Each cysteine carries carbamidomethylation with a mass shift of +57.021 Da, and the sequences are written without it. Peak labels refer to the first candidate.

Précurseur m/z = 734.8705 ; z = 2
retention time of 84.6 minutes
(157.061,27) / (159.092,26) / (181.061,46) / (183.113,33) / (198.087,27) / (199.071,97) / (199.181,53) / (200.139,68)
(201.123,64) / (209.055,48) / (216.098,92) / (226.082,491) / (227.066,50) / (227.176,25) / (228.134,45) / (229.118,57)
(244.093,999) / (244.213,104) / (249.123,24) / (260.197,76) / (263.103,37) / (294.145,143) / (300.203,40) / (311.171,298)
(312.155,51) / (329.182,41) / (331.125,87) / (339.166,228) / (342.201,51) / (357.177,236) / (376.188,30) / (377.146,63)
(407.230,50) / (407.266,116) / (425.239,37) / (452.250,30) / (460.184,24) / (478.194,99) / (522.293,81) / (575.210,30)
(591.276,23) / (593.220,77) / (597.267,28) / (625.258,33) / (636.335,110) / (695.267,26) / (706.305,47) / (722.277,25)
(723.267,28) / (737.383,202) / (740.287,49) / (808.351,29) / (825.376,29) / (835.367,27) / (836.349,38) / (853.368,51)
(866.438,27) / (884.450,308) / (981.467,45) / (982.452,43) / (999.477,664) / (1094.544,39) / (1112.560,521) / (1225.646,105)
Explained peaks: 260.197 -> y2, 407.266 -> y3, 522.293 -> y4, 636.335 -> y5, 737.383 -> y6, 884.450 -> y7, 999.477 -> y8, 1112.560 -> y9, 1225.646 -> y10, 244.093 -> b2, 357.177 -> b3, 866.438 -> y7-H2O, 981.467 -> y8-H2O, 982.452 -> y8-NH3, 1094.544 -> y9-H2O, 226.082 -> b2-H2O, 227.066 -> b2-NH3, 339.166 -> b3-H2O, 452.250 -> b4-H2O, 216.098 -> a2, 329.182 -> a3, 199.181 -> internal IL-CO, 200.139 -> internal NI-CO, 201.123 -> internal LD-CO, 227.176 -> internal IL, 228.134 -> internal NI, 229.118 -> internal LD, 249.123 -> internal FT, 263.103 -> internal DF, 331.125 -> internal TND, 342.201 -> internal ILD, 376.188 -> internal LDF, 377.146 -> internal NDF, 478.194 -> internal DFTN
Plausible peptides: {"ENILDFTNDFIK": 0.99}
Modified residues: none; Calculated mass: 1467.7246 Da; Explained intensity: 77%; Bond coverage: 9 of 11; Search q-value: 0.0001; Protein: Acyl-coA synthetase, putative (EHI_131880, C4M5D7); Location: 979-990; Protein's organism: Entamoeba histolytica; Measured neutral mass: 1467.726 Da

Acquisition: The sample was sourced from Entamoeba histolytica HM-1:IMSS. Recorded for this sample: strain: HM-1:IMSS; material: trophozoites; genotype: empty vector (pEhEx-HA mock); treatment: DSP crosslinking; medium: BIS medium; extract: anti-HA co-immunoprecipitation eluate. The peptides result from digestion with trypsin. Instrument of acquisition: Orbitrap Fusion Lumos.